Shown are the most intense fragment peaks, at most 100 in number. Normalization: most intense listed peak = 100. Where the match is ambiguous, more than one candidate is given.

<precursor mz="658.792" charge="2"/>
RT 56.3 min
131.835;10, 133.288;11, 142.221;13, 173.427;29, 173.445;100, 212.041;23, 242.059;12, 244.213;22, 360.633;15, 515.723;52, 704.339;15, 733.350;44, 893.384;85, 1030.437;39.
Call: (ac)-MIHC(cam)SETSPGR
Confidence: 0.90
Intensity explained: 47%
Bonds covered: 3 of 10
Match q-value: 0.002
Organism: Mus musculus
Residues the ladder does not order: M1-I2, S5-R11
Peak assignments: y9^2 at 515.723, y7 at 733.350, y8 at 893.384, y9 at 1030.437

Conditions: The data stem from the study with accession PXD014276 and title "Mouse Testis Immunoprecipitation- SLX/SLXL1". Source organism: Mus musculus. The sample: material: testis lysate; treatment: SLX/SLXL1 antibody immunoprecipitation. Digest: trypsin. Acquired with HCD fragmentation.